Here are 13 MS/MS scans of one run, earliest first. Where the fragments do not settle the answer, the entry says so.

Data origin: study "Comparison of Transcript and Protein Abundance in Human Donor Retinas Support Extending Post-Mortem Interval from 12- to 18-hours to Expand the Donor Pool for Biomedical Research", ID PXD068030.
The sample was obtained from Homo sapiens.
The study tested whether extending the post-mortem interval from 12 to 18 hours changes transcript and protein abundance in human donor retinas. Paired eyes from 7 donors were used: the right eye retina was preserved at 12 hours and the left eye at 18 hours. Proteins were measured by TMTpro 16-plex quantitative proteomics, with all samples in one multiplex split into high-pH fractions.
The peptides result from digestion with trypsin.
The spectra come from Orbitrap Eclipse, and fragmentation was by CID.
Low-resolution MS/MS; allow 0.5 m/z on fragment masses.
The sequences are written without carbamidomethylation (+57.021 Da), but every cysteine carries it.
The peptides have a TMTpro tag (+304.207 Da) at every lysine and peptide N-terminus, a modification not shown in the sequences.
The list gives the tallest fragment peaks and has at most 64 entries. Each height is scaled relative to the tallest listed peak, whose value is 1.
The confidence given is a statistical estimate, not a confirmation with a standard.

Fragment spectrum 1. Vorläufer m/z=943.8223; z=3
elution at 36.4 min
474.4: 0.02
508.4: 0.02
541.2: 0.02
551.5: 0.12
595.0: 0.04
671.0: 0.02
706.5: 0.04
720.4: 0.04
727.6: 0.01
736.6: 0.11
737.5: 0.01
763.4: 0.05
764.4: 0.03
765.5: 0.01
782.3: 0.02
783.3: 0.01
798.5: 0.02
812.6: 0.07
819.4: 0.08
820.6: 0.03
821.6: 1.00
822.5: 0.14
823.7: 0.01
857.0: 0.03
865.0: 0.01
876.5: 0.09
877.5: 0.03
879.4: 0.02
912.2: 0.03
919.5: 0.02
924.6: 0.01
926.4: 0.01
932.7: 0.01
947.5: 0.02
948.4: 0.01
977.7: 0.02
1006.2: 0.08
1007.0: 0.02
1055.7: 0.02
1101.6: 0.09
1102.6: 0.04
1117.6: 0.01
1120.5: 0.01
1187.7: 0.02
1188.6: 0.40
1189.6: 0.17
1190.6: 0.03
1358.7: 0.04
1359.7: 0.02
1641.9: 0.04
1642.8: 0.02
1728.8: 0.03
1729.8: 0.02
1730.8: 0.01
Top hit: GETGAVGAP[Oxidation]GAP[Oxidation]GP[Oxidation]P[Oxidation]GSP[Oxidation]GPAGPTGK
Match confidence: leaning
Could also be: GETGAVGAP[Oxidation]GAP[Oxidation]GP[Oxidation]P[Oxidation]GSPGP[Oxidation]AGPTGK (doubtful)
Observed mass: 2828.445 Da
Fragment assignments (first sequence): y(2) 508.4, y(9)(2+) 551.5, y(4) 706.5, b(5) 720.4, y(13)(2+) or b(14)(2+) 736.6, y(5) 763.4, y(5) M+1 764.4, b(6) 819.4, b(6) M+1 820.6, y(15)(2+) or b(16)(2+) 821.6, y(16)(2+) 857.0, b(7) 876.5, b(7) M+1 877.5, b(8) 947.5, b(8) M+1 948.4, y(19)(2+) 977.7, y(20)(2+) 1006.2, y(9) 1101.6, y(9) M+1 1102.6, b(10) 1117.6, y(10) or b(11) 1188.6, b(17) 1728.8, b(17) M+1 1729.8

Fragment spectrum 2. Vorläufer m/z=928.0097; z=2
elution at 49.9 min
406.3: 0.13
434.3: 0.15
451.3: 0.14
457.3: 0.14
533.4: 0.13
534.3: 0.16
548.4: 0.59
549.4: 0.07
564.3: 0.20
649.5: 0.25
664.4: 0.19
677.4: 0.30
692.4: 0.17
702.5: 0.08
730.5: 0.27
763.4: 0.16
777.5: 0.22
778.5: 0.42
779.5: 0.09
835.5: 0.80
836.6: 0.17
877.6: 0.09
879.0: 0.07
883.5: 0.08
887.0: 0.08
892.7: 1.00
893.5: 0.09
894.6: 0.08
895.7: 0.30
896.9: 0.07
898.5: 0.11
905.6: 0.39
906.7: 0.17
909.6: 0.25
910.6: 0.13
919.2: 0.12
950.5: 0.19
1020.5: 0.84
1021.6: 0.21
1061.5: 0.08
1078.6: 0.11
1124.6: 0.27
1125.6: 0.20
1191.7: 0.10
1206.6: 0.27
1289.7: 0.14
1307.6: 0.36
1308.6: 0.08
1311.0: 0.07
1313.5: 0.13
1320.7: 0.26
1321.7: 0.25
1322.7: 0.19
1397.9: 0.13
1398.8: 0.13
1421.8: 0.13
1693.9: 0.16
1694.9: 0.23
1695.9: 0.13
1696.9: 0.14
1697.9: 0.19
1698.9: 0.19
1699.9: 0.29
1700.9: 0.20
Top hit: EVMLQN[Deamidated]GETPK
Match confidence: confident
Could also be: none in contention
Formula: C68[13C]14H137N15[15N]4O26S; Intensity explained: 50%; Bonds covered: 10 of 10; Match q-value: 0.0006; Protein: Chromodomain-helicase-DNA-binding protein 4 (CHD4, Q14839); Position in protein: 1671-1681; Organism: Homo sapiens; Observed mass: 1854.005 Da; Residues whose order the peaks leave open: none
Fragment assignments: a(1) 406.3, b(1) 434.3, y(1) 451.3, b(2) 533.4, y(2) 548.4, y(2) M+1 549.4, y(3) 649.5, b(3) 664.4, y(10)-H2O(2+) 702.5, b(4) 777.5, y(4) 778.5, y(4) M+1 779.5, y(5) 835.5, y(5) M+1 836.6, b(5) 905.6, b(5) M+1 906.7, p-H2O(2+) 919.2, y(6) 950.5, b(6) 1020.5, b(6) M+1 1021.6, y(7)-NH3 1061.5, y(7) 1078.6, y(8) 1191.7, b(8) 1206.6, b(9)-H2O 1289.7, b(9) 1307.6, b(9) M+1 1308.6, y(9) 1322.7, y(10) 1421.8

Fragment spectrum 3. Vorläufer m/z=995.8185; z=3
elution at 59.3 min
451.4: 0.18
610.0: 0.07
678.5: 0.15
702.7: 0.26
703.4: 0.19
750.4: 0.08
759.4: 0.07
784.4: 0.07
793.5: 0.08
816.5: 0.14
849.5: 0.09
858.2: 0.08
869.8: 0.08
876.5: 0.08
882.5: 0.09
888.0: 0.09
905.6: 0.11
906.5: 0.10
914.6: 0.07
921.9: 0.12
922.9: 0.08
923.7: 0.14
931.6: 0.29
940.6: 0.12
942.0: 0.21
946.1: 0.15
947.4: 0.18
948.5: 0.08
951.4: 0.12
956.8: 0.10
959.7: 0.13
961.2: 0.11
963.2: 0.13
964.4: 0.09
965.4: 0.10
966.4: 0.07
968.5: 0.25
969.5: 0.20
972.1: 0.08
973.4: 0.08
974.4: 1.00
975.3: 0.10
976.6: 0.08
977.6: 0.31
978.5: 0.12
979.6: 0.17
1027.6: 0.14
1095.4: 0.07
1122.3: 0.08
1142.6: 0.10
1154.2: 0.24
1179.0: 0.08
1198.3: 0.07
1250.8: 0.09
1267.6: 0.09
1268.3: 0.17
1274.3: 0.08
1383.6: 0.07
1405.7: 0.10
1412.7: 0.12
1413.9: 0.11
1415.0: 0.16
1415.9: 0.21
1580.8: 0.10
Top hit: ERWEQGQADYM[Oxidation]GADSFDNIK with an M+1 precursor
Match confidence: confident
Could also be: none in contention
Formula: C117[13C]14H196N30[15N]4O43S; Intensity explained: 22%; Bonds covered: 13 of 19; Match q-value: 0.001; Protein: Glycogenin-1 (GYG1, P46976); Position in protein: 323-342; Organism: Homo sapiens; Observed mass: 2984.434 Da (M+1 peak); Residues whose order the peaks leave open: E1-R2, W3-E4, G6-Q7, A8-D9, G12-A13, N18-I19
Fragment assignments: y(1) 451.4, b(7)(2+) 610.0, y(3) 678.5, b(3)-NH3 759.4, b(10)(2+) 784.4, y(4) 793.5, b(11)(2+) 858.2, b(4) 905.6, b(13)(2+) 921.9, y(5) 940.6, y(15)(2+) 976.6, b(14)(2+) 979.6, y(6) 1027.6, y(7) 1142.6, b(17)(2+) 1154.2, y(18)(2+) 1198.3, y(11) 1580.8

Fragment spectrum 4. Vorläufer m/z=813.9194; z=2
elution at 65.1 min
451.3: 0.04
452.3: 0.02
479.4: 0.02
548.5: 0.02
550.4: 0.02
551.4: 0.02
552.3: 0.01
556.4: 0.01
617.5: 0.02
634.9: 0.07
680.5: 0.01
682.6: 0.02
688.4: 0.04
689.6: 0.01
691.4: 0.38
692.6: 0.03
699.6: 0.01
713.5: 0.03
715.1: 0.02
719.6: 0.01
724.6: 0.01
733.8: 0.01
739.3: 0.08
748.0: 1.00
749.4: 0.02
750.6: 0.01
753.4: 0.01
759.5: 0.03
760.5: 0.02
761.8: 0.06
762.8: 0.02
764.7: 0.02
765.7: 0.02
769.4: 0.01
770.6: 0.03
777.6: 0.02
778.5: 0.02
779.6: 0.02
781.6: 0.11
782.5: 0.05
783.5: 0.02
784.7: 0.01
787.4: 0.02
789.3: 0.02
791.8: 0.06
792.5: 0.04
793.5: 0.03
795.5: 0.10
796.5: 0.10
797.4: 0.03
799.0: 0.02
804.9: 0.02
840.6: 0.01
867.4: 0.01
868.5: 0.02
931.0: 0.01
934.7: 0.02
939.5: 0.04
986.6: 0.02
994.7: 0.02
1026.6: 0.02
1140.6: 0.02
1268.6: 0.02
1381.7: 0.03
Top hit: ASFEEASNQLIN
Match confidence: fairly confident
Could also be: none in contention
Formula: C64[13C]7H112N16[15N]2O25; Intensity explained: 8%; Bonds covered: 6 of 11; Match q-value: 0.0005; Protein: X-ray repair cross-complementing protein 5 (XRCC5, P13010); Position in protein: 607-618; Organism: Homo sapiens; Observed mass: 1625.824 Da; Residues whose order the peaks leave open: A1-E5, I11-N12
Fragment assignments: y(6) 688.4, y(6) M+1 689.6, y(7) 759.5, b(5) 868.5, b(6) 939.5, b(7) 1026.6, b(8) 1140.6, b(9) 1268.6, b(10) 1381.7

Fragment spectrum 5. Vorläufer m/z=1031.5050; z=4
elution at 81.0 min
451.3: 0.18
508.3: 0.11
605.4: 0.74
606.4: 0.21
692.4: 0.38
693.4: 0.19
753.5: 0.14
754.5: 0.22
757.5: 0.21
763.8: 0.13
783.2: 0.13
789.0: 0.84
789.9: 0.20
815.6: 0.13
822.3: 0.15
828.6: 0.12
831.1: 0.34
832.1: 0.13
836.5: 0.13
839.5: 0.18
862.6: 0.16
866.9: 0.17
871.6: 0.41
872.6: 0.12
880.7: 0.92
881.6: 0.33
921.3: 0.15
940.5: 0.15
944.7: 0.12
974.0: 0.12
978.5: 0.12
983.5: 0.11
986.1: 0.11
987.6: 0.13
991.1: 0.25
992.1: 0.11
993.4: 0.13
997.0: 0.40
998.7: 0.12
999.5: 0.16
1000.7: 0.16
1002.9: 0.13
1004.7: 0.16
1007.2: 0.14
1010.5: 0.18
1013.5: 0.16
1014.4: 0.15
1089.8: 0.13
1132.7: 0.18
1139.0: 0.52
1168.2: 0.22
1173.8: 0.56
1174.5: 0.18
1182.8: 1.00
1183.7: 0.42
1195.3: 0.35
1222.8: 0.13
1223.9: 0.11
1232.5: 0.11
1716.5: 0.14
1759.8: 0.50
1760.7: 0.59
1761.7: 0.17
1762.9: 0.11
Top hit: AS[Phospho]PITNDGEDEFVPSDGLDKDEYTFSPGK
Match confidence: leaning
Could also be: none in contention
Observed mass: 4121.991 Da
Fragment assignments: y(1) 451.3, y(2) 508.3, y(3) 605.4, y(3) M+1 606.4, y(4) 692.4, y(4) M+1 693.4, b(4) 753.5, y(16)(3+) 789.0, b(5)-H2O 836.5, y(5) 839.5, y(6) 940.5, y(12)(2+) 1004.7, p-H3PO4(4+) 1007.2, y(16)(2+) 1182.8, y(8) or y(17)(2+) 1232.5, b(25)(2+) 1716.5, b(13) or b(26)(2+) 1759.8

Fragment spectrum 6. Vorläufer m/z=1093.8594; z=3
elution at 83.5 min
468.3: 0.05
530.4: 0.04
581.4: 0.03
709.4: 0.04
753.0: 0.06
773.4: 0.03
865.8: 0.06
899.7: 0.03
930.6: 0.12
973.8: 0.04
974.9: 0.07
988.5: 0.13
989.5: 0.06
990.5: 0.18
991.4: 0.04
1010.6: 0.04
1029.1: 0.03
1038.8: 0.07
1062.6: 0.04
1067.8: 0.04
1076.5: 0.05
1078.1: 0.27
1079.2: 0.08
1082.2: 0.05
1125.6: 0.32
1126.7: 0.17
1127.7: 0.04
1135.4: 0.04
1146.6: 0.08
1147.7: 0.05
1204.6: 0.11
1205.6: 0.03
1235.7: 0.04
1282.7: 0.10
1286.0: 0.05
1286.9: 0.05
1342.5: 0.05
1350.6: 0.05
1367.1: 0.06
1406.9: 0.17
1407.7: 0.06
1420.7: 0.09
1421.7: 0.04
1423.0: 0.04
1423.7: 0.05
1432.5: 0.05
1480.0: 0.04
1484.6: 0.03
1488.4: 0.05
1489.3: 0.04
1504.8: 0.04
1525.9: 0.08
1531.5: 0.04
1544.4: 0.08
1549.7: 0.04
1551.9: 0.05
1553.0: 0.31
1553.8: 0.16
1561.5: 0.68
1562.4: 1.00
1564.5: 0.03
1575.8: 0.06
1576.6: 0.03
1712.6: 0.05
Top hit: YLQTSLDGVSNPEESESESQGWLLER with a sodium ion in place of a proton (+21.982 Da) (unlocalised)
Match confidence: fairly confident
Could also be: none in contention
Protein: Peripherin-2 (PRPH2, P23942); Position in protein: 285-310; Organism: Homo sapiens; Observed mass: 3278.556 Da
Fragment assignments: b(1) 468.3, y(4) 530.4, b(2) 581.4, b(3) 709.4, y(6) 773.4, b(14)(2+) 930.6, y(8) 988.5, y(8) M+1 989.5, b(6) 1010.6, b(17)(2+) 1082.2, b(18)(2+) 1146.6, y(10) or b(8) 1204.6, y(22)(2+) 1235.7, b(21)(2+) 1282.7, y(23)(2+) 1286.0, y(25)(2+) 1406.9, y(12) 1420.7, y(12) M+1 1421.7, b(11) 1504.8, b(25)-H2O(2+) 1544.4, y(13) 1549.7, b(25)(2+) 1553.0

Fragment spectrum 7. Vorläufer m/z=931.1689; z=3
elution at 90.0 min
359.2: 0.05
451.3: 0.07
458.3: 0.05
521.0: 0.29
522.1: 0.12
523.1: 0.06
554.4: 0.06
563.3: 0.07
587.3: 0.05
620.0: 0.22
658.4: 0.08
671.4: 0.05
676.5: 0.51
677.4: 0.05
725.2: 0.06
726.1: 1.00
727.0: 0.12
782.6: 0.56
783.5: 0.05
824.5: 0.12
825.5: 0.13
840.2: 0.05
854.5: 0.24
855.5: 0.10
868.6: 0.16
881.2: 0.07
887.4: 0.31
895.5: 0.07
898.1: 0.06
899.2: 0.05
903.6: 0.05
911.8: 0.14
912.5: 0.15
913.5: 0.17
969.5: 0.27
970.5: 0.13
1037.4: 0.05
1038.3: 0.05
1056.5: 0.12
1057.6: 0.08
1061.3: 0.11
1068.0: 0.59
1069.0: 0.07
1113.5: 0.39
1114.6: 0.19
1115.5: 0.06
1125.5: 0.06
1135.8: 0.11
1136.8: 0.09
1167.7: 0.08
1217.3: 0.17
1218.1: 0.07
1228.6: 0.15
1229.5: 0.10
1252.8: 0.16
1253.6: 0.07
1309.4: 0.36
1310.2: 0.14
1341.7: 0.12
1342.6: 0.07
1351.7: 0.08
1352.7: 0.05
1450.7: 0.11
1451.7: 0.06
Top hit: TLSSSDTELLVLN[Deamidated]GSDPVAEVAIR
Match confidence: fairly confident
Could also be: none in contention
Formula: C114[13C]7H204N28[15N]2O44; Intensity explained: 69%; Bonds covered: 16 of 23; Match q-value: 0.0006; Protein: C2 domain-containing protein 2 (C2CD2, Q9Y426); Position in protein: 471-494; Organism: Homo sapiens; Observed mass: 2790.485 Da; Residues whose order the peaks leave open: T1-D6, T7-E8, P17-V18
Fragment assignments: y(3) 359.2, y(4) 458.3, y(5) 587.3, b(9)(2+) 620.0, y(6) 658.4, y(13)(2+) 671.4, b(10)(2+) 676.5, b(11)(2+) 726.1, b(12)(2+) 782.6, y(8) 854.5, y(8) M+1 855.5, b(14)(2+) 868.6, b(6) 895.5, b(15)(2+) 911.8, y(9) 969.5, y(9) M+1 970.5, y(10) 1056.5, y(10) M+1 1057.6, b(18)(2+) 1068.0, y(11) 1113.5, y(11) M+1 1114.6, b(8) 1125.5, b(20)(2+) 1167.7, b(21)(2+) 1217.3, y(12) 1228.6, y(12) M+1 1229.5, b(22)(2+) 1252.8, b(23)(2+) 1309.4, y(13) 1341.7, y(13) M+1 1342.6, b(10) 1351.7, b(10) M+1 1352.7, b(11) 1450.7, b(11) M+1 1451.7

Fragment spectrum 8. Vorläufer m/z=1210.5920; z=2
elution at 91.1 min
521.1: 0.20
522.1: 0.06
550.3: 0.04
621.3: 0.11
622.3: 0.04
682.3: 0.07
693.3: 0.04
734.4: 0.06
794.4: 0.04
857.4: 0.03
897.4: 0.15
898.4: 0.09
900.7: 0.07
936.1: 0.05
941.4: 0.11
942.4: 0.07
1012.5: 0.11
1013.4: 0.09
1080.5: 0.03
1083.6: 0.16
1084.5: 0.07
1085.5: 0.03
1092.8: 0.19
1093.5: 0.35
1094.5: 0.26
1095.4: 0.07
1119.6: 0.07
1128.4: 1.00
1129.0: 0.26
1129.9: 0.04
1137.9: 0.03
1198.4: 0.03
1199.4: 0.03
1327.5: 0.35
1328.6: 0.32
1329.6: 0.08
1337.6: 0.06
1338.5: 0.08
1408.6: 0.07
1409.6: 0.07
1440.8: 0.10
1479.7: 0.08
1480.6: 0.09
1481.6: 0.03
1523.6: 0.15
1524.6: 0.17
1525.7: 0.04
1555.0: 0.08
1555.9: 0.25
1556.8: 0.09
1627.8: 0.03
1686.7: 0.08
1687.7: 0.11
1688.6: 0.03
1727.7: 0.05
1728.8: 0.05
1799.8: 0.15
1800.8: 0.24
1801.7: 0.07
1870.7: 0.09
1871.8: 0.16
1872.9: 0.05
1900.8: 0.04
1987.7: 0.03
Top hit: ECVTFAADEPVYIAGQQAF
Match confidence: confident
Could also be: none in contention
Formula: C103[13C]7H163N23[15N]2O34S; Intensity explained: 48%; Bonds covered: 11 of 18; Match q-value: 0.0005; Protein: Heterogeneous nuclear ribonucleoprotein L-like (HNRNPLL, Q8WVV9); Position in protein: 126-144; Organism: Homo sapiens; Observed mass: 2419.169 Da; Residues whose order the peaks leave open: E1-V3, P10-V11, G15-F19
Fragment assignments: y(5) 550.3, y(6) 621.3, y(6) M+1 622.3, b(3) 693.3, y(7) 734.4, b(4) 794.4, y(8) 897.4, y(8) M+1 898.4, b(5) 941.4, b(5) M+1 942.4, b(6) 1012.5, b(6) M+1 1013.4, b(7) 1083.6, b(7) M+1 1084.5, y(10) 1093.5, y(10) M+1 1094.5, b(8) 1198.4, b(9) 1327.5, b(9) M+1 1328.6, y(12) 1337.6, y(13) 1408.6, y(13) M+1 1409.6, y(14) 1479.7, b(11) 1523.6, b(11) M+1 1524.6, b(12) 1686.7, y(16) 1727.7, y(16) M+1 1728.8, b(13) 1799.8, b(14) 1870.7

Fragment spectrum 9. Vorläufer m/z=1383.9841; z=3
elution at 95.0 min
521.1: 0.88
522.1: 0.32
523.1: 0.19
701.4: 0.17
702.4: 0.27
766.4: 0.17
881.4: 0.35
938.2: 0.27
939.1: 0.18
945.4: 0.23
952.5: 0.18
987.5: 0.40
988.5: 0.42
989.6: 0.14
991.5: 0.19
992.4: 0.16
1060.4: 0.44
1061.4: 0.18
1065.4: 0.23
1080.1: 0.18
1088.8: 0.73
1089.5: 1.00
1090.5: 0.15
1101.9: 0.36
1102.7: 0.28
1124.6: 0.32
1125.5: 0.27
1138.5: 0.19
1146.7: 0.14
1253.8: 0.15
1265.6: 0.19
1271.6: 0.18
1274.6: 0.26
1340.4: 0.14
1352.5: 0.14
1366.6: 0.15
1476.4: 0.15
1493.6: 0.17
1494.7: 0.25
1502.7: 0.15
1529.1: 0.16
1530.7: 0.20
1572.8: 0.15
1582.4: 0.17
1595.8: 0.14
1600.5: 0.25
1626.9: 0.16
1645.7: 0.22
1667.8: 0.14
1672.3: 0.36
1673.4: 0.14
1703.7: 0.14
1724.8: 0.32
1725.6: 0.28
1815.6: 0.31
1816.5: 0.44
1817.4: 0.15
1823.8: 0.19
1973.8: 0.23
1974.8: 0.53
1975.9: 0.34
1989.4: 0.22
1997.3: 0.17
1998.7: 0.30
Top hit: no peptide assigned
Observed mass: 4148.930 Da

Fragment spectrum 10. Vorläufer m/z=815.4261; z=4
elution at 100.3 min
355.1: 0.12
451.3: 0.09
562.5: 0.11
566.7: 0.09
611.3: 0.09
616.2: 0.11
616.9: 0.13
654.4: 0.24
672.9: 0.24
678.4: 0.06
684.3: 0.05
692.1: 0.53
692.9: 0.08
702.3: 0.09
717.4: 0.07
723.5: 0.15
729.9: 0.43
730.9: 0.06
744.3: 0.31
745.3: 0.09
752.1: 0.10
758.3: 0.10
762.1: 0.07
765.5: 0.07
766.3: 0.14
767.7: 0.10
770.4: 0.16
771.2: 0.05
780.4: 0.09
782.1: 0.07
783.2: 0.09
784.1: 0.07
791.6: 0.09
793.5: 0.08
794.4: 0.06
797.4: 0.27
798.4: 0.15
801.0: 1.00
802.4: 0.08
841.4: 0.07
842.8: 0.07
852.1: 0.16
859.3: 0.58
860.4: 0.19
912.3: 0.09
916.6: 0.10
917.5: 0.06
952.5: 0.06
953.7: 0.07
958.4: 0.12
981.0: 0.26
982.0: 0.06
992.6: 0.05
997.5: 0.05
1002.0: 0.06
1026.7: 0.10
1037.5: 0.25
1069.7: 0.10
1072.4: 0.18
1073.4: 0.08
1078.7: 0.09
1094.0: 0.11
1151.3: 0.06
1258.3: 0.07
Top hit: REEEANVVLTGTVEEILNVDPVQHTY
Match confidence: confident
Could also be: none in contention
Formula: C136[13C]7H229N35[15N]2O49; Intensity explained: 40%; Bonds covered: 14 of 25; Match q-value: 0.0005; Protein: Agrin (AGRN, O00468); Position in protein: 39-64; Organism: Homo sapiens; Observed mass: 3257.675 Da; Residues whose order the peaks leave open: R1-V8, P21-T25
Fragment assignments: a(2) 562.5, b(8)(2+) 616.2, b(9)(2+) 672.9, b(3)-NH3 702.3, b(10)(2+) 723.5, y(6) 744.3, y(6) M+1 745.3, b(11)(2+) 752.1, b(12)(2+) 802.4, y(7)-H2O 841.4, b(13)(2+) 852.1, y(7) 859.3, y(7) M+1 860.4, b(14)(2+) 916.6, y(8) 958.4, b(15)(2+) 981.0, b(25)(3+) 1026.7, b(16)(2+) 1037.5, y(9) 1072.4, y(9) M+1 1073.4, b(17)(2+) 1094.0, b(18)(2+) 1151.3, b(20)(2+) 1258.3

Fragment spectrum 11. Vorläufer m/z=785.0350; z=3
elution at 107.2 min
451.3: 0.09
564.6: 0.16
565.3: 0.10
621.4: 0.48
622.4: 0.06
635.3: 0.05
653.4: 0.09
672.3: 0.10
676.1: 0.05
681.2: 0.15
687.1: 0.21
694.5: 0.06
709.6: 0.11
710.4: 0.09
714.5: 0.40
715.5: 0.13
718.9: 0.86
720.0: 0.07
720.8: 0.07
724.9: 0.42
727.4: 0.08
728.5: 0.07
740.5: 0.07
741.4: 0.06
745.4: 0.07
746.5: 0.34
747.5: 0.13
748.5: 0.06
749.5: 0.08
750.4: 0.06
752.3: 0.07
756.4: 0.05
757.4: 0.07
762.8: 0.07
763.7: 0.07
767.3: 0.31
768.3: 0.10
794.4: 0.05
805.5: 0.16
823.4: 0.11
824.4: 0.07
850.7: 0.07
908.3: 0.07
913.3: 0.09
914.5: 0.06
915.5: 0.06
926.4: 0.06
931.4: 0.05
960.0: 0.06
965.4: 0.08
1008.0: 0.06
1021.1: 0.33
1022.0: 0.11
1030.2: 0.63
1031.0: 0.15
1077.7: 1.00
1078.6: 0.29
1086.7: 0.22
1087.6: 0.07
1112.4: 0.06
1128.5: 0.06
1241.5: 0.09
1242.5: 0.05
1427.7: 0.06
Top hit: GETDEEYLWCIEQTLY
Match confidence: fairly confident
Could also be: none in contention
Formula: C99[13C]7H154N20[15N]2O36S; Intensity explained: 39%; Bonds covered: 8 of 15; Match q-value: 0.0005; Protein: Adenosylhomocysteinase (AHCY, P23526); Position in protein: 104-119; Organism: Homo sapiens; Observed mass: 2352.083 Da; Residues whose order the peaks leave open: G1-E6, E12-T14
Fragment assignments: b(8)(2+) 621.4, y(5)-H2O 635.3, y(5) 653.4, b(9)(2+) 714.5, y(6)-NH3 749.5, b(10)(2+) 794.4, y(7) 926.4, b(6) 965.4, b(14)-H2O(2+) 1021.1, b(14)(2+) 1030.2, b(15)-H2O(2+) 1077.7, b(15)(2+) 1086.7, y(8) 1112.4, b(7) 1128.5, b(8) 1241.5, b(8) M+1 1242.5, b(9) 1427.7

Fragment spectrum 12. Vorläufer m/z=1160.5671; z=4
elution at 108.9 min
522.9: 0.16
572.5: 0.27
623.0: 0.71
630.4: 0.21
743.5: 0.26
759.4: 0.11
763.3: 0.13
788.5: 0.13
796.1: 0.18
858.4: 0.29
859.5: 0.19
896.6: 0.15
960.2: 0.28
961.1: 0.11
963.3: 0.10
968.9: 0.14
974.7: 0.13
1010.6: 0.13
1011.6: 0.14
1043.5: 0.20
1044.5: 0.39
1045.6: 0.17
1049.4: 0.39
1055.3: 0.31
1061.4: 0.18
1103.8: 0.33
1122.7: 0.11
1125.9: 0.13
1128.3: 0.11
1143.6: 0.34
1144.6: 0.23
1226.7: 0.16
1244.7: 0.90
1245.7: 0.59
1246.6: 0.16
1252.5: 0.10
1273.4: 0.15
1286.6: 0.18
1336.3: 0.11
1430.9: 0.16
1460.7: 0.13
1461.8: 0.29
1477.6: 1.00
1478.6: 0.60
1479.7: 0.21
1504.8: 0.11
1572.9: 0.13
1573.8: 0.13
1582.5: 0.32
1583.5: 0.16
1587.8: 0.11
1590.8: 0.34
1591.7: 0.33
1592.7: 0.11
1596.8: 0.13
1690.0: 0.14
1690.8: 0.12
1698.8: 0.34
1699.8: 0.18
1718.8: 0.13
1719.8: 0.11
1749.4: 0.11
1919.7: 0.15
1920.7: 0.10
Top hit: VLLLDGEVTPYAN[Deamidated]TNNNAVDCNQVQLPQ[Deamidated]SDSSLQSLETSV
Match confidence: doubtful
Could also be: VLLLDGEVTPYAN[Deamidated]TNNN[Deamidated]AVDCNQVQLPQSDSSLQSLETSV (doubtful); VLLLDGEVTPYAN[Deamidated]TNN[Deamidated]NAVDCNQVQLPQSDSSLQSLETSV (doubtful); VLLLDGEVTPYAN[Deamidated]TN[Deamidated]NNAVDCNQVQLPQSDSSLQSLETSV (doubtful)
Observed mass: 4638.239 Da
Fragment assignments (first sequence): b(7)(2+) 522.9, b(8)(2+) 572.5, b(9)(2+) 623.0, b(3) 630.4, b(4) 743.5, y(7) 763.3, b(12)(2+) 788.5, b(5) or y(8)-H2O 858.4, b(14)(2+) 896.6, b(16)(2+) 1010.6, b(7) 1044.5, b(7) M+1 1045.6, b(8) 1143.6, b(8) M+1 1144.6, b(9)-H2O 1226.7, b(9) 1244.7, b(9) M+1 1245.7, y(12) 1252.5, b(24)(2+) 1460.7, y(14) 1478.6, y(14) M+1 1479.7, b(11) 1504.8, y(15) 1591.7, y(15) M+1 1592.7, y(16) 1719.8

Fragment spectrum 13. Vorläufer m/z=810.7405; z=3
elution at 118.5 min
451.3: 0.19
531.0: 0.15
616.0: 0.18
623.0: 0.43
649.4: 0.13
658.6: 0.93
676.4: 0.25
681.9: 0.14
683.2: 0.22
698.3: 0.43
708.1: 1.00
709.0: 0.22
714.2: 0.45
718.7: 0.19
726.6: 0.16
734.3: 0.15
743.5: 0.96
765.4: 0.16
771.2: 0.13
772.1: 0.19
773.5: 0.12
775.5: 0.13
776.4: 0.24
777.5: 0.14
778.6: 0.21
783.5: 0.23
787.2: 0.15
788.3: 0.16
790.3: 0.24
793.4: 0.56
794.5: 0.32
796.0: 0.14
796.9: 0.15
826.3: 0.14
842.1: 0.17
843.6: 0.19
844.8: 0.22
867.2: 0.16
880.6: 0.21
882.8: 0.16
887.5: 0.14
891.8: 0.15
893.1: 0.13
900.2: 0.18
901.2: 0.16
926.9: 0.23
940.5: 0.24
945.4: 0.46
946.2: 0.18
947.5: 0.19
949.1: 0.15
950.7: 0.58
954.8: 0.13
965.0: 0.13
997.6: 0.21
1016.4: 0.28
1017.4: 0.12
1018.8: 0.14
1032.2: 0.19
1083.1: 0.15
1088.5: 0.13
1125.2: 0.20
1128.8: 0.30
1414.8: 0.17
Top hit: no peptide assigned
Observed mass: 2429.200 Da